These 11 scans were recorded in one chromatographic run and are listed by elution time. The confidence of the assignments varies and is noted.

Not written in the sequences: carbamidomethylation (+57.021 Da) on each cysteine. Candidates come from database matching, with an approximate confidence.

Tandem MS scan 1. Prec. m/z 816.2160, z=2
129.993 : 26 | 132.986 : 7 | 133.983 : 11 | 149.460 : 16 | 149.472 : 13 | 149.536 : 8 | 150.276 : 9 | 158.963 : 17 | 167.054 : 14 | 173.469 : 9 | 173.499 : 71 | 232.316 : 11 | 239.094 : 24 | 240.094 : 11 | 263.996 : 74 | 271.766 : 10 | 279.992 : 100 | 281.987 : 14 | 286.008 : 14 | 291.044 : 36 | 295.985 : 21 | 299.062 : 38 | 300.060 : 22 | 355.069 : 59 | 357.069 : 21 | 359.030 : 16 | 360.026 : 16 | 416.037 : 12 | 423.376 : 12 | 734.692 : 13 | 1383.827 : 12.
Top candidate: unidentified

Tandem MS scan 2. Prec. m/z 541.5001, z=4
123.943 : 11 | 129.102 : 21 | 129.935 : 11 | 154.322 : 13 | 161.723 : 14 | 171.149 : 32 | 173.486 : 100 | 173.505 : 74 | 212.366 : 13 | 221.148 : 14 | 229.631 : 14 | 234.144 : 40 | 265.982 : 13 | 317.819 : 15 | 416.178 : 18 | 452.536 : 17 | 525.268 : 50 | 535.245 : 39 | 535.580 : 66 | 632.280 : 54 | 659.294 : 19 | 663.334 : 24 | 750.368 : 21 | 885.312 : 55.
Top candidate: no peptide assigned

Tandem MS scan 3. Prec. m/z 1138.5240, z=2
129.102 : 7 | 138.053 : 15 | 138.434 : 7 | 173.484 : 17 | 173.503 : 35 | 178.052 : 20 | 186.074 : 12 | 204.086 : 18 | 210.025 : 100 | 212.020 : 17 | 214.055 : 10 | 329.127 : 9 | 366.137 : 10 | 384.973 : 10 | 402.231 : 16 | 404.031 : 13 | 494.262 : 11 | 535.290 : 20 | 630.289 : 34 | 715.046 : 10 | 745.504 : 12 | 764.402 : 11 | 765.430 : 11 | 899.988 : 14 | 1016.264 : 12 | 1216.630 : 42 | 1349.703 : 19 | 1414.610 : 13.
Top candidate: ENCPACSQLPQNIQFSPSAK [low]
What each peak is: {"402.23": "y4+", "764.40": "y7+", "1216.63": "y11+", "129.10": "y1-H2O+"}

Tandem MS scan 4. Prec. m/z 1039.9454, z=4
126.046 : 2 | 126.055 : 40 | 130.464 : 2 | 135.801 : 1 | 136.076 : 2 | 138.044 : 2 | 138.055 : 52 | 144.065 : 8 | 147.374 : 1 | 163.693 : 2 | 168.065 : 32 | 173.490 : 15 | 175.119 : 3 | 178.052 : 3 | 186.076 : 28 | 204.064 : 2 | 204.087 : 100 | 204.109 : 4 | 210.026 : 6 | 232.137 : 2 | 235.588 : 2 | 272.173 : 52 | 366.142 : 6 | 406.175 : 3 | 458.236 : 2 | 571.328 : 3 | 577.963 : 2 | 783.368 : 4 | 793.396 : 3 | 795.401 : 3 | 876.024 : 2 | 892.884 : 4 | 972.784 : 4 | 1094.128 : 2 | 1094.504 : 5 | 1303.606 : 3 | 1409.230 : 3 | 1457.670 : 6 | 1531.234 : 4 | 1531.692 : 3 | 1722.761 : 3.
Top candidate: none found

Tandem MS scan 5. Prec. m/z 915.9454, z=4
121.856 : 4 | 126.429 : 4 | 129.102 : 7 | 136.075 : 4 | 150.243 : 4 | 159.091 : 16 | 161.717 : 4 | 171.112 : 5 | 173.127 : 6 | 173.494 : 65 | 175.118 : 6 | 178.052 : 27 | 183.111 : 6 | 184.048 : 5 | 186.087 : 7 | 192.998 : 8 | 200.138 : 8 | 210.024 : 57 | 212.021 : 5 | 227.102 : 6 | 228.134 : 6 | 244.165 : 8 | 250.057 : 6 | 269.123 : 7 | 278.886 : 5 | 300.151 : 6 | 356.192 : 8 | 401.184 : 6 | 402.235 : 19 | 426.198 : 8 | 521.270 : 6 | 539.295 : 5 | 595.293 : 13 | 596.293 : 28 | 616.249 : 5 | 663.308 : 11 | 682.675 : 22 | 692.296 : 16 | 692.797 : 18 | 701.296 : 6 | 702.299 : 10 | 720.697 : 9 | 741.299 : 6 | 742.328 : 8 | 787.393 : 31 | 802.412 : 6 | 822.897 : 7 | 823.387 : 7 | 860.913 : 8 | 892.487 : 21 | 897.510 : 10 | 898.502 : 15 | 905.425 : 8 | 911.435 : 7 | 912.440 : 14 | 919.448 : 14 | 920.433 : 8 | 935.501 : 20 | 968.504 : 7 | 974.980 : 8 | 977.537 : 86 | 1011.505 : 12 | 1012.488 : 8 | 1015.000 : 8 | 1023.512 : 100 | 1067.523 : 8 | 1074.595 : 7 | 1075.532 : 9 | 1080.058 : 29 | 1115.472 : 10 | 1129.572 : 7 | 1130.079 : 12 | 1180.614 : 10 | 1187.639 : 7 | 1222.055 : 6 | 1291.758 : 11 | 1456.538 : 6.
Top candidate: no peptide assigned

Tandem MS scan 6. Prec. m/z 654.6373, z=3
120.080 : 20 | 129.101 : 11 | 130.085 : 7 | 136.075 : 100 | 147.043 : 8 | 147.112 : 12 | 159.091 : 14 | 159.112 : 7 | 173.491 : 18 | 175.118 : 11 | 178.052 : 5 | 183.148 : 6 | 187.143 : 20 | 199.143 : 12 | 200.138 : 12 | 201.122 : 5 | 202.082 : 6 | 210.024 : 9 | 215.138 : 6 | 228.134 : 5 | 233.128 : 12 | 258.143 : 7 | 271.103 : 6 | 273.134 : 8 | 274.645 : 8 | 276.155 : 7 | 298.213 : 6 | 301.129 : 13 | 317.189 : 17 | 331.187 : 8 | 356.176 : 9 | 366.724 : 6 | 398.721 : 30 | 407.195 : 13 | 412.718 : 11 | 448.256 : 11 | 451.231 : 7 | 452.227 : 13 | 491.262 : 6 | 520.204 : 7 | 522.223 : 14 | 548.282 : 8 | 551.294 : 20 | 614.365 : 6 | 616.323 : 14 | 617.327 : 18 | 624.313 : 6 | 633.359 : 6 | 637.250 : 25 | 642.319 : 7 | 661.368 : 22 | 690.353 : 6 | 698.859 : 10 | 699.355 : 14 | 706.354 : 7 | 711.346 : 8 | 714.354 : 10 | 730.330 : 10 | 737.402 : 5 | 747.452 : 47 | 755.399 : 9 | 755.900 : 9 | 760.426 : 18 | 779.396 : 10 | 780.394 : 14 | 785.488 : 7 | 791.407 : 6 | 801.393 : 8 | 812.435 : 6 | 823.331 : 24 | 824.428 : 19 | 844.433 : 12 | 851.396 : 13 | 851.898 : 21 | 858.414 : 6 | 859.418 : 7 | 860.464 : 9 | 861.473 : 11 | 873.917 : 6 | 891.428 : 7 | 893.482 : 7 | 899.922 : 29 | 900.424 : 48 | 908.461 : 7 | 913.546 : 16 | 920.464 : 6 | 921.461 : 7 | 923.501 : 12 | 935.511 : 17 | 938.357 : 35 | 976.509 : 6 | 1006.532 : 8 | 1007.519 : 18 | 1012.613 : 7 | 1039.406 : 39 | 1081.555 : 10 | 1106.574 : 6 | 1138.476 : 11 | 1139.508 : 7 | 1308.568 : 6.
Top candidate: none found

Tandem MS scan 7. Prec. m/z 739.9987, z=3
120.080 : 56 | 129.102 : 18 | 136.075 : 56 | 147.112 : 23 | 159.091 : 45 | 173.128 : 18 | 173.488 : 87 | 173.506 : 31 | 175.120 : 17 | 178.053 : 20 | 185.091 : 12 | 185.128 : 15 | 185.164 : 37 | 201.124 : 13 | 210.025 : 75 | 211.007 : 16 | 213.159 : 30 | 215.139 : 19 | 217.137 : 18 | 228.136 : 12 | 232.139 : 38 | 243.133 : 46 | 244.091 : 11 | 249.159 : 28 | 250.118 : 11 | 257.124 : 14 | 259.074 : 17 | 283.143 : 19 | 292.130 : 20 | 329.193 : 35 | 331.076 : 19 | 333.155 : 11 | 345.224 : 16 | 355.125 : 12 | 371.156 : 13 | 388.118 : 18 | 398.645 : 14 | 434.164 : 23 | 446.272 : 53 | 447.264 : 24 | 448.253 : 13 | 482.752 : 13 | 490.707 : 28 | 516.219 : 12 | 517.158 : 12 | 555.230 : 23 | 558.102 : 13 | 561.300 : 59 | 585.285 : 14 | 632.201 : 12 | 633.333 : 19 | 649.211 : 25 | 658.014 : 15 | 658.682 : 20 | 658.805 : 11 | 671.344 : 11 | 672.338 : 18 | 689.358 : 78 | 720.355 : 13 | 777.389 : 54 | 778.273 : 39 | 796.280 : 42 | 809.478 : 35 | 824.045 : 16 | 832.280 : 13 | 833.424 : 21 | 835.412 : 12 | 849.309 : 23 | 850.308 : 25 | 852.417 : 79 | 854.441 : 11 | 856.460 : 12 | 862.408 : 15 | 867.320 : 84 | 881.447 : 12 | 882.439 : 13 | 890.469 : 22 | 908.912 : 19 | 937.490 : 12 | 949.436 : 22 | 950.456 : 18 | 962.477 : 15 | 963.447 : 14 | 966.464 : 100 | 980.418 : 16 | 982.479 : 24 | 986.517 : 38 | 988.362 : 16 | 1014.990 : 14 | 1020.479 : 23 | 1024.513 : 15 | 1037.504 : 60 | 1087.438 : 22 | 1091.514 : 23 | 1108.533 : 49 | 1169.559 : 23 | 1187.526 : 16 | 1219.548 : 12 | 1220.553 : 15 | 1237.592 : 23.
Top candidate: unassigned
Seems to contain ions of: EM[+15.9949]EENFALEAANYQDTIGR, 3+, precursor 739.66. Ions: y1+ 175.12, y2+ 232.14, y3+ 345.22, y4+ 446.27, y5+ 561.30, b5+ 649.21, y6+ 689.36, b6+ 796.28, y7+ 852.42, b7+ 867.32, y8+ 966.46, y9+ 1037.50, y10+ 1108.53

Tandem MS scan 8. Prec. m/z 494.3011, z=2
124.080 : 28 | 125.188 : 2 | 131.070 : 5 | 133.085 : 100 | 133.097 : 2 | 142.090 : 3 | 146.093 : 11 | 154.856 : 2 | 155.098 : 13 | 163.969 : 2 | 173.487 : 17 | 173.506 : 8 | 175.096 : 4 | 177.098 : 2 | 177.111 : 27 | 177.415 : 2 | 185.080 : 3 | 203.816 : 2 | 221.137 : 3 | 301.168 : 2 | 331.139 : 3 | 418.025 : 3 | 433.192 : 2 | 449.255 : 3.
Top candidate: no confident match

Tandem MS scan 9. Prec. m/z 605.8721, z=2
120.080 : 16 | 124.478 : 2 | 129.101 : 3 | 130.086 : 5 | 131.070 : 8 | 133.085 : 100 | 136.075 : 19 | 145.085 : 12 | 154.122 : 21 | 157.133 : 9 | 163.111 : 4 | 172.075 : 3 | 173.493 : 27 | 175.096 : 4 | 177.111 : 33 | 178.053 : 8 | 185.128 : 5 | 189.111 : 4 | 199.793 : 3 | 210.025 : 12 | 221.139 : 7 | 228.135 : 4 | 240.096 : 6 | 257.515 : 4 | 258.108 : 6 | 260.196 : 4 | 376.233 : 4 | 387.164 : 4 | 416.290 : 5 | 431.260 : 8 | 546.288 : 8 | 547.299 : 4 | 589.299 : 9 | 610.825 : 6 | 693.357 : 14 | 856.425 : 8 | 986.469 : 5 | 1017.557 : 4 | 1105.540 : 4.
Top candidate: not identified
Seems to contain ions of: ALEQFLQEYFDGNLK, 3+, precursor 605.64. Ions: b2+ 185.13, y2+ 260.20, y4+ 431.26, y5+ 546.29, b5+ 589.30, y6+ 693.36, y7+ 856.43

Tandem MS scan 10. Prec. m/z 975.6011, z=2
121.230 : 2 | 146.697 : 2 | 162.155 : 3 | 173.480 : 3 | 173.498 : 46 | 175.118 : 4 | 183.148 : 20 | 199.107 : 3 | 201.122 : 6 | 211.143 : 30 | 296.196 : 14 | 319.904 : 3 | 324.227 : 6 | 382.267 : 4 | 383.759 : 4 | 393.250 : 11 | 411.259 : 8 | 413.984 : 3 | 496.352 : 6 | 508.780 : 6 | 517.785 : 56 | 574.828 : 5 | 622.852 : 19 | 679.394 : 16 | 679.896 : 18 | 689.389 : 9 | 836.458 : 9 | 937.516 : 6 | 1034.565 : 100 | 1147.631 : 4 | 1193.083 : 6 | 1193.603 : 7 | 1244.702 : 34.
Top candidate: not identified

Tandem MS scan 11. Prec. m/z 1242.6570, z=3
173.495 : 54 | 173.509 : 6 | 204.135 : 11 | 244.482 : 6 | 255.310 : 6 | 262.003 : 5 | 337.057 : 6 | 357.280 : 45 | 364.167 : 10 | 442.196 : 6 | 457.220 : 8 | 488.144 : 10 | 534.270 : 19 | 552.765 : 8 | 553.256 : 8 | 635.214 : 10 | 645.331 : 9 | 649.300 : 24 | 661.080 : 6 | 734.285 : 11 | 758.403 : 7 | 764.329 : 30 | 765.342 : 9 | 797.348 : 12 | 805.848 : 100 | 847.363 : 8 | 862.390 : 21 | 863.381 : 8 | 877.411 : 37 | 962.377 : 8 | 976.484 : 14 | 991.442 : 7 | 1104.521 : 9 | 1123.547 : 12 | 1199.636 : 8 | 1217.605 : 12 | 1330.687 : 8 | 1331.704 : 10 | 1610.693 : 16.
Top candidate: no peptide assigned

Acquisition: The sample was obtained from Mus musculus. The proteins underwent trypsin digestion. Instrument: Orbitrap Fusion Lumos, HCD.